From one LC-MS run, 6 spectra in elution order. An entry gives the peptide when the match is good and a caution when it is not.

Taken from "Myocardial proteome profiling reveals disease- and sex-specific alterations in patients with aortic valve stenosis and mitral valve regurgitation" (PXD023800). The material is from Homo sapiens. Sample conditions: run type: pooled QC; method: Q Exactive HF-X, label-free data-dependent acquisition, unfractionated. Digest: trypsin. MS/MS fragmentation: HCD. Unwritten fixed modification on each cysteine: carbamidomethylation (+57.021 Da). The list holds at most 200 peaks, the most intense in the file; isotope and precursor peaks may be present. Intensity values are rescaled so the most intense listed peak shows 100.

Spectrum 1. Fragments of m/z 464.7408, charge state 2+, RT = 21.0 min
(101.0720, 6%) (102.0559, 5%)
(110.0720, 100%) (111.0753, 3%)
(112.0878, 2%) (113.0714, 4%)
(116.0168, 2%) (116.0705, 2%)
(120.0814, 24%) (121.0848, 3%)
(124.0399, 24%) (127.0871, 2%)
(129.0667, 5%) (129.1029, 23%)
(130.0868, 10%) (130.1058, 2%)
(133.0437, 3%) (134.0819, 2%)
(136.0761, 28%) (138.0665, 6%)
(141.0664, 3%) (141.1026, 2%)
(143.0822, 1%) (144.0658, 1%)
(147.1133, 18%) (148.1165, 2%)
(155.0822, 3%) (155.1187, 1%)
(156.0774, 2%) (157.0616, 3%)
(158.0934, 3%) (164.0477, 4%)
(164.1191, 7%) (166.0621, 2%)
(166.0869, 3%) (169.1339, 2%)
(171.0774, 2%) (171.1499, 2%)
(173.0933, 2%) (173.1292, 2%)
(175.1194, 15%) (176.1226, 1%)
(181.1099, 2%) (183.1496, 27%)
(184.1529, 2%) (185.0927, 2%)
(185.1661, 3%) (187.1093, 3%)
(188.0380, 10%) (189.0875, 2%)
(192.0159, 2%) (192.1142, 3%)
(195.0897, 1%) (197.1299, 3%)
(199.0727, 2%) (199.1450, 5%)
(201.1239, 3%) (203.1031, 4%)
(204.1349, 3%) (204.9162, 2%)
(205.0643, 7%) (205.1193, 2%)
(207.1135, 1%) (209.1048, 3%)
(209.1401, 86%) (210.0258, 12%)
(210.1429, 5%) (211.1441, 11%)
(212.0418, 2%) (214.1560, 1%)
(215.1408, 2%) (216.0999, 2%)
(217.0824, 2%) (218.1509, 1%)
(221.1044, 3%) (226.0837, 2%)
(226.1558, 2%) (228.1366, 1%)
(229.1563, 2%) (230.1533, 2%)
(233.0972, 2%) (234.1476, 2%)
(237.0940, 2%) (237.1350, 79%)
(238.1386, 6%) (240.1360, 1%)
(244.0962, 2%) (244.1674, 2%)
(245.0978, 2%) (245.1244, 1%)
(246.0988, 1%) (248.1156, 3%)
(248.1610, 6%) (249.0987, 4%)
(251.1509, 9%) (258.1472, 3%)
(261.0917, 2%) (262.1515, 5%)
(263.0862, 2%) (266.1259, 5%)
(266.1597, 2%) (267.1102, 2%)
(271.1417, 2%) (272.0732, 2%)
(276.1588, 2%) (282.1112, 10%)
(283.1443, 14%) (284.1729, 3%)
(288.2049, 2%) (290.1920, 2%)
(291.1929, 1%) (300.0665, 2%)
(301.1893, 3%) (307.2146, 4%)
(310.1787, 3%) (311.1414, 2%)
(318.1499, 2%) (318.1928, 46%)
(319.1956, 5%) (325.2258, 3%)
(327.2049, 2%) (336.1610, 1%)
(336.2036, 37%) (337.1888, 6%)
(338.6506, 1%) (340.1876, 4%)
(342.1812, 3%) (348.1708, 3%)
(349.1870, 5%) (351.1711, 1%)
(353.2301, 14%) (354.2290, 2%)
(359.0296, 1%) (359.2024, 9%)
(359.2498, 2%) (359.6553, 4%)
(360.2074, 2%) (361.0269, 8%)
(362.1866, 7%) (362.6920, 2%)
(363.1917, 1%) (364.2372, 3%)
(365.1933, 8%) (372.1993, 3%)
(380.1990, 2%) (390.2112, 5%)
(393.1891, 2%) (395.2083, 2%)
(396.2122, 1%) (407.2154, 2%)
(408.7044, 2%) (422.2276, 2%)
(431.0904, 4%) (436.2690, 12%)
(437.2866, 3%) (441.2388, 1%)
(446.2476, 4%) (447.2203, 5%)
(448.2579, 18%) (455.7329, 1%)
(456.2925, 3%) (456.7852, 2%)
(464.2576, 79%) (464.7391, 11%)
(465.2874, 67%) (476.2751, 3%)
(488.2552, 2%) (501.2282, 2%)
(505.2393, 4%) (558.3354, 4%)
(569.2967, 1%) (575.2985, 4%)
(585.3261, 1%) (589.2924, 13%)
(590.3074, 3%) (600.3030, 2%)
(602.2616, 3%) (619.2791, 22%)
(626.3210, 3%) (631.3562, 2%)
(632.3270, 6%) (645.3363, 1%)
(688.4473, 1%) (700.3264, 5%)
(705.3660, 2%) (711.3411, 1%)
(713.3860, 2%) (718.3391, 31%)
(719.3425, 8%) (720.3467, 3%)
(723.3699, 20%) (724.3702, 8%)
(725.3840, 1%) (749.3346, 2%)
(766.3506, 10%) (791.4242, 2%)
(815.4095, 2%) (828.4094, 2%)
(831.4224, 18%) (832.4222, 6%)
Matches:
  PLETEPSR, 75%
Matched peaks:
102.0559  imm. E
112.0878  imm. R-NH3
158.0934  y1-NH3
175.1194  y1
176.1226  y1 13C
183.1496  a2
184.1529  a2 13C
211.1441  b2
245.1244  y2-NH3
262.1515  y2
340.1876  b3
342.1812  y3-NH3
359.2024  y3
360.2074  y3 13C
441.2388  b4
455.7329  precursor-H2O²⁺
464.7391  precursor²⁺
589.2924  y5
700.3264  y6-H2O
718.3391  y6
719.3425  y6 13C
720.3467  y6 13C2
831.4224  y7
832.4222  y7 13C

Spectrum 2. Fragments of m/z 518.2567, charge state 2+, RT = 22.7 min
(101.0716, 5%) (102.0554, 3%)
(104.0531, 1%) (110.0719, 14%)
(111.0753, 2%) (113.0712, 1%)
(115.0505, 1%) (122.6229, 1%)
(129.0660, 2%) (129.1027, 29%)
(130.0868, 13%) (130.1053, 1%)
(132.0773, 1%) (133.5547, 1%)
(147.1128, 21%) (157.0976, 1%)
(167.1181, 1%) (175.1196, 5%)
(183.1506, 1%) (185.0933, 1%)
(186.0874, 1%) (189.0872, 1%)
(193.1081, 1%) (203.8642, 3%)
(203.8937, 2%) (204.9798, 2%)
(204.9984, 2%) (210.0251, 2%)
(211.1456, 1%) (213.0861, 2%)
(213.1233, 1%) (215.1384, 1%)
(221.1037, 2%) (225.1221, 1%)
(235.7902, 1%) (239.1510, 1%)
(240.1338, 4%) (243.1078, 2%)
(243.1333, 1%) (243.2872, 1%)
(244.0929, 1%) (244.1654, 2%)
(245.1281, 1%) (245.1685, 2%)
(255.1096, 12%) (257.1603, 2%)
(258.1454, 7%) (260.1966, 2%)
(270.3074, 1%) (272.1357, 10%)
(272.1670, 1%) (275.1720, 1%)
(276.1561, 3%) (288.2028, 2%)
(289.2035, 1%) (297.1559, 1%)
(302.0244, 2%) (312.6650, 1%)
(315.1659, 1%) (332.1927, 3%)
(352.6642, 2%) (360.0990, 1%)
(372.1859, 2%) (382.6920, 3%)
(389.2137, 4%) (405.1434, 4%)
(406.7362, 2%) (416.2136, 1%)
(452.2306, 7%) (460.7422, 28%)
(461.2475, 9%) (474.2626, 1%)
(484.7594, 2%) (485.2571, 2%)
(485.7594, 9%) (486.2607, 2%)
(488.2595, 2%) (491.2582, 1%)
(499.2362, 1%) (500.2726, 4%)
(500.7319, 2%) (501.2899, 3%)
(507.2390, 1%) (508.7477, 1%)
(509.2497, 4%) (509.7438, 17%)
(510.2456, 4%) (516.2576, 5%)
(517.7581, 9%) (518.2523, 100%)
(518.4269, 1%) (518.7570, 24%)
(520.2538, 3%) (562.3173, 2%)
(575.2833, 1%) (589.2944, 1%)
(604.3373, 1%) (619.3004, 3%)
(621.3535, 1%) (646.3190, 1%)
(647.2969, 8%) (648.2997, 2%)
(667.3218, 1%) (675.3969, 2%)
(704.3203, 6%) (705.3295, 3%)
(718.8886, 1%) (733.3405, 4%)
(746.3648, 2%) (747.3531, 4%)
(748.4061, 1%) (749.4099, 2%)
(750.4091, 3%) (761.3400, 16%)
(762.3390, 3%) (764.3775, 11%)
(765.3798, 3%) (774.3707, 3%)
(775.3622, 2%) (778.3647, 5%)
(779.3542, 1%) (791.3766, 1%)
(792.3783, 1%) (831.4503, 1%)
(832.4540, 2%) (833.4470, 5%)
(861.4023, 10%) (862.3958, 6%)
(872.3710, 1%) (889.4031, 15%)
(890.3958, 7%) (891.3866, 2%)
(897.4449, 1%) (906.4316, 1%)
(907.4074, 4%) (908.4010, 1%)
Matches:
  DRPFMGGQK, 99%
Modified residues: none
Elemental formula: C44H70N14O13S
Precursor error: +2.0 ppm
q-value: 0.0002
Protein's organism: Homo sapiens
Matched peaks:
101.0716  imm. Q
104.0531  imm. M
115.0505  int. GG
129.1027  y1-H2O
130.0868  y1-NH3
130.1053  y1-H2O 13C
147.1128  y1
186.0874  int. GQ
243.1078  int. GGQ
245.1281  int. PF
255.1096  b2-NH3
257.1603  y2-H2O
258.1454  y2-NH3
272.1357  b2
275.1720  y2
315.1659  y3-NH3
332.1927  y3
352.6642  b6²⁺
372.1859  y4-NH3
382.6920  y7²⁺
389.2137  y4
452.2306  y8-NH3²⁺
460.7422  y8²⁺
461.2475  y8²⁺ 13C
488.2595  a4
499.2362  b4-NH3
509.2497  precursor-H2O²⁺
509.7438  precursor-NH3²⁺
510.2456  precursor-NH3²⁺ 13C
516.2576  b4
518.2523  precursor²⁺
518.7570  precursor²⁺ 13C
520.2538  y5
619.3004  a5
647.2969  b5
648.2997  b5 13C
667.3218  y6
704.3203  b6
705.3295  b6 13C
733.3405  a7
747.3531  y7-NH3
761.3400  b7
762.3390  b7 13C
764.3775  y7
765.3798  y7 13C
861.4023  a8
872.3710  b8-NH3
889.4031  b8

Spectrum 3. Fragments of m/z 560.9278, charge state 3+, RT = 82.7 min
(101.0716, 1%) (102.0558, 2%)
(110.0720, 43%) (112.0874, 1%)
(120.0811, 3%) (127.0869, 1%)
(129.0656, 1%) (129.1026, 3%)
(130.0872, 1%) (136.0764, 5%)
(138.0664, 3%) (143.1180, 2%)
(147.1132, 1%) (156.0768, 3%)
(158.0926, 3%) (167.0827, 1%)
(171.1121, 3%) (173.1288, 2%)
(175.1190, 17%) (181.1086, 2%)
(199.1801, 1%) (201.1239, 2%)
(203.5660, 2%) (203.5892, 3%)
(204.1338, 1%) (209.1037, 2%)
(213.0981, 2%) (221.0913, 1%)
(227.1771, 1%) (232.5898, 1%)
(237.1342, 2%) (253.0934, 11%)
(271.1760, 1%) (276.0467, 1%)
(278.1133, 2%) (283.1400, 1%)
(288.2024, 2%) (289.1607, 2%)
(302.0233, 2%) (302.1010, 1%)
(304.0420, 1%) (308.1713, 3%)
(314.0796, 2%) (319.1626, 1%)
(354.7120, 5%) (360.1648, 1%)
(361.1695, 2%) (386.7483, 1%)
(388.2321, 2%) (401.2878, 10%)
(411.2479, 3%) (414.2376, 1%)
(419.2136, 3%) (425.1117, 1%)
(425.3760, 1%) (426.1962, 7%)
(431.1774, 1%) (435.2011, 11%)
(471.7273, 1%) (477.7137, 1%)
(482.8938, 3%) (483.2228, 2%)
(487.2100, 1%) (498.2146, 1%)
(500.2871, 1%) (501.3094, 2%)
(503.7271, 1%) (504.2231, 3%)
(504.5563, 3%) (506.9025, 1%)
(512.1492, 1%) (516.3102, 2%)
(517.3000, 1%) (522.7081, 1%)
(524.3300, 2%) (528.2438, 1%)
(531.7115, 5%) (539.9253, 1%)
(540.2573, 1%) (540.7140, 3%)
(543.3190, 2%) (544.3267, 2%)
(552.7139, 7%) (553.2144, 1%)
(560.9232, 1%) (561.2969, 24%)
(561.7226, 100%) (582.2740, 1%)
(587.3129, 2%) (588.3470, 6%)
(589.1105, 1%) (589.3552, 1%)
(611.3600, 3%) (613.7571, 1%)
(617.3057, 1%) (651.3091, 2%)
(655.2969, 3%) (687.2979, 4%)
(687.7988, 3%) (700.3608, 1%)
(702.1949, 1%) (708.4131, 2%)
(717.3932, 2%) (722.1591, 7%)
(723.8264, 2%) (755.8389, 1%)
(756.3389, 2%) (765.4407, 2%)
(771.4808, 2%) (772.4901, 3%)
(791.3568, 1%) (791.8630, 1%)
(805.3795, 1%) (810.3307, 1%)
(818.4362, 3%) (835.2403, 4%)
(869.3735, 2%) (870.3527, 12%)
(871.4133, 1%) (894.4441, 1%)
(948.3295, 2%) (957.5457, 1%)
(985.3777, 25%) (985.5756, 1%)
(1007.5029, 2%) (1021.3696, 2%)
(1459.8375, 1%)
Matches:
  VAHFGYHW[Dioxidation]SLM[Oxidation]ER, 90%
Modified residues: dioxidation on W8 and oxidation on M11
Elemental formula: C76H105N21O21S
Precursor error: +6.0 ppm
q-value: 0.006
Protein's organism: Homo sapiens
Matched peaks:
102.0558  imm. E
110.0720  imm. H
112.0874  imm. R-NH3
120.0811  imm. F
136.0764  imm. Y
143.1180  a2
158.0926  y1-NH3
171.1121  b2
175.1190  y1
308.1713  b3
426.1962  y6-H2O²⁺
435.2011  y6²⁺
471.7273  y7-CH4SO²⁺
503.7271  y7²⁺
504.2231  y11³⁺
504.5563  y11³⁺ 13C
560.9232  precursor³⁺
587.3129  y5-CH4SO
613.7571  y9²⁺
651.3091  y5
655.2969  y10-CH4SO²⁺
687.2979  y10²⁺
687.7988  y10²⁺ 13C
723.8264  y11-CH4SO²⁺
755.8389  y11²⁺
756.3389  y11²⁺ 13C
791.3568  y12²⁺
791.8630  y12²⁺ 13C
805.3795  y6-CH4SO
869.3735  y6

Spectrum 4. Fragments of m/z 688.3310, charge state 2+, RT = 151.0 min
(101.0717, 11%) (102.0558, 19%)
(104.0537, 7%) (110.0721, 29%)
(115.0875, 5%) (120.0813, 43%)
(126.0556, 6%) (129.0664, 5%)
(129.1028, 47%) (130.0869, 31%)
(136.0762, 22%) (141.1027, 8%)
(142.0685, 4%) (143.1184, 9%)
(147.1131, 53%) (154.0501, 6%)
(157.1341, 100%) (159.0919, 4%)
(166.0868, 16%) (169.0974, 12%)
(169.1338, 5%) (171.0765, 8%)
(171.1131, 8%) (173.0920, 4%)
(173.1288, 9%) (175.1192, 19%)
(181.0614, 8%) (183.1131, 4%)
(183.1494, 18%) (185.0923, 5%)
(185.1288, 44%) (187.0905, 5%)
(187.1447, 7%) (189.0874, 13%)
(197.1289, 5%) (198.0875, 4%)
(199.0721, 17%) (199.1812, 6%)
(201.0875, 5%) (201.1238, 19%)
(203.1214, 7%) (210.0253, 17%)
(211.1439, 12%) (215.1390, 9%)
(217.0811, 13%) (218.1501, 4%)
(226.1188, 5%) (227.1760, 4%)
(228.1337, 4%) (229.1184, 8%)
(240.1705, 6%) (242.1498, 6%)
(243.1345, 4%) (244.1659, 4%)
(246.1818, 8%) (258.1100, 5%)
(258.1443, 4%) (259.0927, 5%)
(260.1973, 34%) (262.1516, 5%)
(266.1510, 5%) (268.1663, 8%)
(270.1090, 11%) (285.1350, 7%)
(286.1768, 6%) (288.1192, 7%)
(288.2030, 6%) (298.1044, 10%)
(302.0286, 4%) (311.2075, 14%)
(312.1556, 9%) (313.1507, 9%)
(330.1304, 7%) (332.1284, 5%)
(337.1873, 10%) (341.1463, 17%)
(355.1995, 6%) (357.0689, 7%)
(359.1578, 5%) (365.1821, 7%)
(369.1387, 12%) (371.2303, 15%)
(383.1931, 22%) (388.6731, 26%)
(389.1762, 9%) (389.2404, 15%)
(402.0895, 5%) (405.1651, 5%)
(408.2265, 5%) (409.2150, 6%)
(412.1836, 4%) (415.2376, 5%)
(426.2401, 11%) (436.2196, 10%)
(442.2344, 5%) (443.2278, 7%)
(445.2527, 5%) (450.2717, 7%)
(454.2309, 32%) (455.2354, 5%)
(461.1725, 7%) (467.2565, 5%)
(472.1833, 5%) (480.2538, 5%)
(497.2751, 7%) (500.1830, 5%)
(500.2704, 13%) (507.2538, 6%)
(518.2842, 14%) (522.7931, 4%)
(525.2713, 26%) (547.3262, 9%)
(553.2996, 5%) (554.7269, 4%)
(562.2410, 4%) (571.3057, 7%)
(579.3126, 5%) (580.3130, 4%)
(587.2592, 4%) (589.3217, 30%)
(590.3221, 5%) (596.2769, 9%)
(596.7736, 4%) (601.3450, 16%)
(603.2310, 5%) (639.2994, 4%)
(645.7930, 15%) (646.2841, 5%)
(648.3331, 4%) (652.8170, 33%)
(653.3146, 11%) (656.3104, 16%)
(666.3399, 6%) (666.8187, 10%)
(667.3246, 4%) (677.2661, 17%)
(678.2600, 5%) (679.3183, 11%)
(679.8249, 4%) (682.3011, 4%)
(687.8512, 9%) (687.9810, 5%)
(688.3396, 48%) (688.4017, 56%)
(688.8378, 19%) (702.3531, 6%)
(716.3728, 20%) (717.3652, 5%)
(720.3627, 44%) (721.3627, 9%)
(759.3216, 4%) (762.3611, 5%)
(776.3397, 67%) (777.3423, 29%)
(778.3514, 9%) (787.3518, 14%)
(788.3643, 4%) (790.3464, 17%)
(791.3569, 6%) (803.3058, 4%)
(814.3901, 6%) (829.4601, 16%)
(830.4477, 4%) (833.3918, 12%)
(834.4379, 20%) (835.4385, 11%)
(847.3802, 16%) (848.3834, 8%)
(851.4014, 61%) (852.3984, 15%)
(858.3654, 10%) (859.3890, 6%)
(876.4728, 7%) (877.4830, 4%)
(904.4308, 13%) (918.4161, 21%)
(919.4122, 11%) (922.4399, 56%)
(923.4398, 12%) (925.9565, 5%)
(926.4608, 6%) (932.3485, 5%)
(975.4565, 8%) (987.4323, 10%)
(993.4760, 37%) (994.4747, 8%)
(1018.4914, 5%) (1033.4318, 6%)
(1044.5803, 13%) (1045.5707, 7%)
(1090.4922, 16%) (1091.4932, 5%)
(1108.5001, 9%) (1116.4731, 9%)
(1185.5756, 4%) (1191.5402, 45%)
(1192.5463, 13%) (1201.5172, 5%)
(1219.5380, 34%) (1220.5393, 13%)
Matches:
  AITD[Dehydrated]AAMMAEELK, 55%
  AIT[Dehydrated]DAAMMAEELK, 35%
Matched peaks (best match):
102.0558  imm. E
104.0537  imm. M
129.1028  y1-H2O
130.0869  y1-NH3
147.1131  y1
157.1341  a2
171.0765  int. TD[Dehydrated]-CO
173.0920  int. AE-CO
181.0614  int. TD[Dehydrated]-H2O
185.1288  b2
187.1447  int. IT-CO
197.1289  int. IT-H2O
199.0721  int. TD[Dehydrated]
201.0875  int. AE
215.1390  int. IT
243.1345  int. EL
259.0927  int. EE
260.1973  y2
268.1663  b3-H2O
270.1090  int. TD[Dehydrated]A
286.1768  b3
312.1556  int. ITD[Dehydrated]
330.1304  int. AEE
332.1284  int. MAE
341.1463  int. TD[Dehydrated]AA
355.1995  a4
365.1821  b4-H2O
371.2303  y3-H2O
383.1931  b4
389.2404  y3
405.1651  int. AAMM
436.2196  b5-H2O
454.2309  b5
455.2354  b5 13C
461.1725  int. MAEE
497.2751  a6
500.2704  y4-H2O
507.2538  b6-H2O
518.2842  y4
525.2713  b6
571.3057  y5-H2O
589.3217  y5
590.3221  y5 13C
596.2769  y11²⁺
596.7736  y11²⁺ 13C
652.8170  y12²⁺
653.3146  y12²⁺ 13C
656.3104  b7
688.3396  precursor²⁺
688.8378  precursor²⁺ 13C
702.3531  y6-H2O
720.3627  y6
721.3627  y6 13C
787.3518  b8
833.3918  y7-H2O
851.4014  y7
852.3984  y7 13C
904.4308  y8-H2O
922.4399  y8
923.4398  y8 13C
987.4323  b10
993.4760  y9
994.4747  y9 13C
1090.4922  y10
1091.4932  y10 13C
1116.4731  b11
1191.5402  y11
1192.5463  y11 13C

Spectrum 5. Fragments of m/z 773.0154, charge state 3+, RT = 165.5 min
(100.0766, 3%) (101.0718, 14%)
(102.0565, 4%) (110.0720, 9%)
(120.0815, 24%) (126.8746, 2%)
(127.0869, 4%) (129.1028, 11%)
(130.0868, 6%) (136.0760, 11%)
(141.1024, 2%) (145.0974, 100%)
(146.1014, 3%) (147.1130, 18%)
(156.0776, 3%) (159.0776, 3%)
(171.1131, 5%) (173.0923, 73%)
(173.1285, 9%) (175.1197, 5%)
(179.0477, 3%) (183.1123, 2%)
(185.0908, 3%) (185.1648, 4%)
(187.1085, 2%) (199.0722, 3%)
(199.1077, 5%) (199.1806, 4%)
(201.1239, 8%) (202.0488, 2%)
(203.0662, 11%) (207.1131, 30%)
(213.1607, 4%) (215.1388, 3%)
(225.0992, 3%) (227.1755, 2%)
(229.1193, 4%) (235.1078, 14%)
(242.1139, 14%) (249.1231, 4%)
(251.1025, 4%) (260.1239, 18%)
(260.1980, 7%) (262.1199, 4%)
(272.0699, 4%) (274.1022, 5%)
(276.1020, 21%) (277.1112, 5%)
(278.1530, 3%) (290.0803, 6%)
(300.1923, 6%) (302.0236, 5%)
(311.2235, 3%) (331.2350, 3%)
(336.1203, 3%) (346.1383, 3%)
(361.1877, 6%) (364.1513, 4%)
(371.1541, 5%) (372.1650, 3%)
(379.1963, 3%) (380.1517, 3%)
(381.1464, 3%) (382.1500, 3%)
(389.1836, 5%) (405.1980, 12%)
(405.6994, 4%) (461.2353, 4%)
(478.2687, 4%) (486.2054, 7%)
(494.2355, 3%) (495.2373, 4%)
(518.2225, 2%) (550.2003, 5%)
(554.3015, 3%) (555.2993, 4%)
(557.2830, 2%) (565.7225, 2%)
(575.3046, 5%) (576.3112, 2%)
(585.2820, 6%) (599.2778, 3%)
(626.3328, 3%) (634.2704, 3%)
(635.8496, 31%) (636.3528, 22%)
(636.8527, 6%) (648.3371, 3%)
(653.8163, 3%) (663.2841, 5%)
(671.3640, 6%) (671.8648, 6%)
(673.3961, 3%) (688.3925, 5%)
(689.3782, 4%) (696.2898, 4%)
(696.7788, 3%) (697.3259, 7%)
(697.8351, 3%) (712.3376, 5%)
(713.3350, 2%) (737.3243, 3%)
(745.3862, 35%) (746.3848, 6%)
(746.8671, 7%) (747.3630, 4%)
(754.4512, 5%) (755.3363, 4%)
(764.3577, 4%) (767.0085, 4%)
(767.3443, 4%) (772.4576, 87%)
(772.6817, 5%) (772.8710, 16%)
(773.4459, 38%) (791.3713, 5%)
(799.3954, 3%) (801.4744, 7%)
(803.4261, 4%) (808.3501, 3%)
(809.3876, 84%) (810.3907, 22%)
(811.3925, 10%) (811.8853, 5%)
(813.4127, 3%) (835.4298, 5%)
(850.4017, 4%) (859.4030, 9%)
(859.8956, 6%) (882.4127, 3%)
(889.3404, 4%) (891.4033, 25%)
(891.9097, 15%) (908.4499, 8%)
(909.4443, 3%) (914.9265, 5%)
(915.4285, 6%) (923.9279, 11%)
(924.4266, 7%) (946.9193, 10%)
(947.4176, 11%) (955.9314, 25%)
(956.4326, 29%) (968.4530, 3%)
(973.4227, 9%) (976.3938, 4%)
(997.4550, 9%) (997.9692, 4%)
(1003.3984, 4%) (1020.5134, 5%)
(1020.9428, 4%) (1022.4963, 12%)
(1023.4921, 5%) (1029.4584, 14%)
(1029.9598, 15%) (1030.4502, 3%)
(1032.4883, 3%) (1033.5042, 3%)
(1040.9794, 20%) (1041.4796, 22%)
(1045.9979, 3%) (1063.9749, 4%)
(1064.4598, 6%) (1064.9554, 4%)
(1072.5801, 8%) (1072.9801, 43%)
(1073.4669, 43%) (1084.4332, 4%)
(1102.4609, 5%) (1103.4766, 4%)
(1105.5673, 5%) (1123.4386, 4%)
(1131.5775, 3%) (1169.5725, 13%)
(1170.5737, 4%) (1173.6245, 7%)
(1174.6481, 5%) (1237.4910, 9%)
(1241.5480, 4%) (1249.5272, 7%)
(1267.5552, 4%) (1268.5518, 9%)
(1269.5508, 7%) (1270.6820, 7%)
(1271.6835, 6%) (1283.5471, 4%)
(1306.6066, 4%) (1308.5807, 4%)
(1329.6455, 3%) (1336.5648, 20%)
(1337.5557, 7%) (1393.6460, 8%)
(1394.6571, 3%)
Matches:
  TASFECEVSHFNVPSM[Oxidation]W[Dioxidation]LK, 90%
Modified residues: oxidation on M16 and dioxidation on W17
Elemental formula: C102H149N25O33S2
Precursor error: +2.3 ppm
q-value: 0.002
Protein's organism: Homo sapiens
Matched peaks:
102.0565  imm. E
110.0720  imm. H
120.0815  imm. F
129.1028  y1-H2O
130.0868  y1-NH3
145.0974  a2
146.1014  a2 13C
147.1130  y1
159.0776  int. AS
173.0923  b2
185.0908  int. PS
187.1085  int. VS
201.1239  int. EV-CO
207.1131  int. SF-CO
225.0992  int. SH
229.1193  int. EV
235.1078  int. SF
242.1139  b3-H2O
260.1239  b3
260.1980  y2
262.1199  int. FN
272.0699  int. EC-H2O
290.0803  int. EC
346.1383  int. SFE-H2O
361.1877  int. FNV
364.1513  int. SFE
372.1650  int. SHF
389.1836  b4-H2O
405.1980  y6²⁺
405.6994  y6²⁺ 13C
461.2353  y3-NH3
478.2687  y3
518.2225  b5-H2O
550.2003  int. PSM[Oxidation]W[Dioxidation]
565.7225  b10-H2O²⁺
585.2820  y9²⁺
648.3371  y5-CH4SO
653.8163  y10²⁺
663.2841  int. PSM[Oxidation]W[Dioxidation]L
696.2898  b12-H2O²⁺
696.7788  b12-NH3²⁺
697.3259  y11²⁺
712.3376  y5
713.3350  y5 13C
745.3862  y6-CH4SO
746.3848  y6-CH4SO 13C
746.8671  y12²⁺
747.3630  y12²⁺ 13C
767.0085  precursor-H2O³⁺
767.3443  precursor-H2O³⁺ 13C
791.3713  y6-H2O
809.3876  y6
810.3907  y6 13C
811.3925  y6 13C2
859.4030  y14-CH4SO²⁺
882.4127  y14-H2O²⁺
891.4033  y14²⁺
891.9097  y14²⁺ 13C
908.4499  y7
923.9279  y15-CH4SO²⁺
924.4266  y15-CH4SO²⁺ 13C
946.9193  y15-H2O²⁺
947.4176  y15-H2O²⁺ 13C
955.9314  y15²⁺
956.4326  y15²⁺ 13C
997.4550  y16-CH4SO²⁺
1020.9428  y16-NH3²⁺
1022.4963  y8
1023.4921  y8 13C
1029.4584  y16²⁺
1029.9598  y16²⁺ 13C
1040.9794  y17-CH4SO²⁺
1041.4796  y17-CH4SO²⁺ 13C
1063.9749  y17-H2O²⁺
1064.4598  y17-NH3²⁺
1064.9554  y17-NH3²⁺ 13C
1072.9801  y17²⁺
1105.5673  y9-CH4SO
1169.5725  y9
1170.5737  y9 13C
1306.6066  y10
1393.6460  y11
1394.6571  y11 13C

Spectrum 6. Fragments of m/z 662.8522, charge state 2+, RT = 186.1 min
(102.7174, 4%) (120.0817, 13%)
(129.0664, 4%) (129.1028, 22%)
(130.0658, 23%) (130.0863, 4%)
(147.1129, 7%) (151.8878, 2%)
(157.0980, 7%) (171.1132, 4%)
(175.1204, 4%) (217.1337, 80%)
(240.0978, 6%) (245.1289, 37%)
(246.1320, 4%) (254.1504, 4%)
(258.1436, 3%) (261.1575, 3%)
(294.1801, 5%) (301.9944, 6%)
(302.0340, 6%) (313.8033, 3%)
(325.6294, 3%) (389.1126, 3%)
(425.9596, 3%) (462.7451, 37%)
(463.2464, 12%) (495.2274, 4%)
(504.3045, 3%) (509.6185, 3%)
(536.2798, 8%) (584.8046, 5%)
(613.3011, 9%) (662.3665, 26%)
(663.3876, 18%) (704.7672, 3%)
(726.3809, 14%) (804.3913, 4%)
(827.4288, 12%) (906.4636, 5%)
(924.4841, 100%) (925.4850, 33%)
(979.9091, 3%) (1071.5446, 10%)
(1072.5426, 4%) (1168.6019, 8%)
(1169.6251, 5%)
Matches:
  GVPFPTLTW[Dioxidation]FK, 90%
Modified residues: dioxidation on W9
Elemental formula: C66H93N13O16
Precursor error: +2.7 ppm
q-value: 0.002
Protein's organism: Homo sapiens
Matched peaks:
120.0817  imm. F
129.1028  a2
130.0863  y1-NH3
147.1129  y1
157.0980  b2
217.1337  int. PF-CO
245.1289  int. PF
246.1320  int. PF 13C
254.1504  b3
294.1801  y2
462.7451  y7²⁺
463.2464  y7²⁺ 13C
495.2274  y3-NH3
536.2798  y8²⁺
584.8046  y9²⁺
613.3011  y4
726.3809  y5
827.4288  y6
906.4636  y7-H2O
924.4841  y7
925.4850  y7 13C
1071.5446  y8
1072.5426  y8 13C
1168.6019  y9